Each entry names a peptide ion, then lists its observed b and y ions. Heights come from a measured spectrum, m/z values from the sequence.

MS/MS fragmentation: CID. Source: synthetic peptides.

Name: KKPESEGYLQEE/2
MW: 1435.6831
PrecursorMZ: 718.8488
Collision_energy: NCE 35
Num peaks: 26
257.197 5 b2
277.103 5 y2
350.187 1 b6^2
354.250 1 b3
405.162 6 y3
460.230 1 b8^2
483.293 8 b4
516.772 4 b9^2
518.246 5 y4
570.325 3 b5
580.801 26 b10^2
645.322 100 b11^2
654.801 6 y11^2
681.309 3 y5
699.367 14 b6
738.330 4 y6
756.389 4 b7
867.373 2 y7
919.452 24 b8
954.405 7 y8
1032.536 38 b9
1083.448 1 y9
1160.595 35 b10
1180.500 41 y10
1289.637 2 b11
1308.595 7 y11

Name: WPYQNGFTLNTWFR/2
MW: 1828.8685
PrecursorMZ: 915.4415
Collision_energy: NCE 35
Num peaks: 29
284.139 2 b2
322.187 11 y2
447.203 21 b3
469.248 6 y7^2
508.267 15 y3
571.293 1 y9^2
575.261 8 b4
609.314 31 y4
628.315 4 y10^2
689.304 12 b5
692.344 3 y11^2
723.357 44 y5
746.326 6 b6
773.875 22 y12^2
822.402 100 y13^2
836.441 33 y6
893.394 54 b7
937.489 70 y7
994.442 2 b8
1084.557 23 y8
1107.526 2 b9
1141.579 62 y9
1221.569 6 b10
1255.622 86 y10
1322.616 3 b11
1383.680 51 y11
1508.696 2 b12
1546.744 29 y12
1643.797 5 y13

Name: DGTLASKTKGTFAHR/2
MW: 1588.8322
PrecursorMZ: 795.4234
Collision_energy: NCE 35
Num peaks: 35
274.103 1 b3
312.178 2 y2
337.179 1 b7^2
383.215 2 y3
387.187 1 b4
408.727 1 y7^2
458.225 3 b5
459.251 1 y8^2
523.299 2 y9^2
530.283 3 y4
545.257 2 b6
566.815 6 y10^2
602.333 8 y11^2
604.320 1 b12^2
631.331 5 y5
658.875 8 y12^2
673.352 4 b7
688.353 30 y6
708.367 4 b14^2
709.399 3 y13^2
737.910 100 y14^2
774.399 13 b8
816.448 12 y7
902.494 6 b9
917.495 29 y8
959.516 2 b10
1045.590 9 y9
1060.563 1 b11
1132.622 13 y10
1203.659 6 y11
1207.632 2 b12
1278.669 2 b13
1316.743 1 y12
1415.728 6 b14
1417.791 2 y13

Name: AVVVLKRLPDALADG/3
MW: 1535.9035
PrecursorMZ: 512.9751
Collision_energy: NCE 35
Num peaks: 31
171.113 3 b2
191.066 7 y2
262.103 1 y3
270.181 1 b3
305.718 1 b6^2
369.250 1 b4
375.187 1 y4
383.769 1 b7^2
440.311 2 b8^2
446.225 1 y5
464.248 1 y9^2
482.334 1 b5
528.296 1 y10^2
546.350 1 b10^2
561.251 1 y6
581.869 3 b11^2
584.838 1 y11^2
610.429 1 b6
634.372 3 y12^2
638.411 27 b12^2
658.304 1 y7
673.930 98 b13^2
683.906 26 y13^2
731.443 100 b14^2
733.440 1 y14^2
766.530 1 b7
771.388 1 y8
879.614 1 b8
927.489 1 y9
1055.584 1 y10
1091.693 1 b10

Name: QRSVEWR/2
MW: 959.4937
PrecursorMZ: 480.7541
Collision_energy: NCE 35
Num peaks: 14
175.119 31 y1
236.137 3 b4^2
285.167 12 b2
295.158 3 y4^2
300.659 6 b5^2
361.198 100 y2
372.199 12 b3
416.725 20 y6^2
490.241 12 y3
589.309 15 y4
600.310 82 b5
676.341 46 y5
786.389 31 b6
832.442 13 y6

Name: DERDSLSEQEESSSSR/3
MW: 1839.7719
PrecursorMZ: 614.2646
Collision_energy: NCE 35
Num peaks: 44
175.095 1 y3^2
175.119 1 y1
201.093 2 b3^2
245.077 6 b2
262.127 10 y5^2
262.151 10 y2
302.122 1 b5^2
326.648 3 y6^2
349.183 21 y3
391.170 8 y7^2
401.178 7 b3
402.180 5 b7^2
436.215 35 y4
455.199 19 y8^2
466.701 22 b8^2
516.205 11 b4
519.720 8 y9^2
523.247 57 y5
530.731 30 b9^2
563.236 23 y10^2
595.252 100 b10^2
603.237 80 b5
619.778 1 y11^2
652.290 63 y6
659.773 56 b11^2
663.294 4 y12^2
703.289 41 b12^2
716.321 39 b6
720.808 8 y13^2
746.805 14 b13^2
781.332 51 y7
790.321 18 b14^2
798.858 5 y14^2
803.353 20 b7
833.837 7 b15^2
863.380 2 y15^2
909.391 16 y8
932.396 22 b8
1038.433 3 y9
1060.454 9 b9
1125.465 1 y10
1189.497 2 b10
1325.582 1 y12
1405.571 1 b12

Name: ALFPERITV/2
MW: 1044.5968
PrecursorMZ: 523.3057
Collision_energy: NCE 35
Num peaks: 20
185.128 11 b2
219.134 2 y2
332.197 31 b3
332.218 31 y3
357.700 14 b6^2
357.711 14 y6^2
414.242 1 b7^2
429.250 1 b4
431.245 100 y7^2
464.766 35 b8^2
487.787 3 y8^2
488.319 2 y4
558.292 1 b5
617.362 2 y5
714.393 99 b6
714.414 99 y6
827.477 8 b7
861.483 18 y7
928.525 5 b8
974.567 1 y8

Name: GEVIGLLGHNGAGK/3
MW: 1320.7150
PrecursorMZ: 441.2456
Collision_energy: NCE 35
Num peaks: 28
147.113 1 y1
187.071 10 b2
204.134 1 y2
275.171 1 y3
286.140 8 b3
292.151 1 y6^2
320.662 3 y7^2
332.193 1 y4
377.204 3 y8^2
399.224 5 b4
433.746 1 y9^2
446.236 1 y5
456.245 1 b5
462.257 39 y10^2
495.772 1 b10^2
518.799 36 y11^2
524.283 1 b11^2
559.801 1 b12^2
568.333 100 y12^2
583.295 1 y6
632.854 1 y13^2
640.316 1 y7
682.413 1 b7
739.435 1 b8
753.400 1 y8
866.484 1 y9
876.494 1 b9
923.506 1 y10

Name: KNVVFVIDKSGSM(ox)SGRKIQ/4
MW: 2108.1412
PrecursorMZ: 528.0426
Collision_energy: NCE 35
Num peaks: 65
182.124 1 y4^3
201.131 1 y5^3
221.145 1 b4^2
230.142 1 y6^3
243.145 2 b2
260.160 1 y2
272.682 1 y4^2
279.153 1 y7^3
301.193 1 y5^2
308.164 1 y8^3
327.171 1 y9^3
342.214 3 b3
344.213 2 b6^2
344.709 2 y6^2
356.182 2 y10^3
377.557 6 b10^3
388.255 2 y3
398.880 41 y11^3
418.226 1 y7^2
425.575 1 b12^3
437.222 12 y12^3
441.282 8 b4
458.269 5 b8^2
461.742 4 y8^2
474.917 22 y13^3
490.253 27 y9^2
503.597 10 b14^3
507.940 100 y14^3
522.605 2 b15^3
533.769 22 y10^2
544.357 2 y4
556.963 30 y15^3
565.832 14 b10^2
574.638 3 b16^3
588.350 20 b5
589.986 23 y16^3
594.343 3 b11^2
597.817 44 y11^2
601.378 9 y5
617.337 13 b17^3
623.008 57 y17^3
637.859 11 b12^2
655.031 66 b18^3
655.330 66 y12^2
687.419 30 b6
688.410 19 y6
711.376 1 b13^2
711.872 25 y13^2
754.893 1 b14^2
761.406 30 y14^2
783.403 3 b15^2
800.503 9 b7
834.941 53 y15^2
835.445 53 y7
861.454 3 b16^2
884.475 47 y16^2
915.530 14 b8
922.477 1 y8
934.009 1 y17^2
979.499 1 y9
1043.625 1 b9
1066.531 1 y10
1194.626 1 y11
1309.653 1 y12
1422.737 1 y13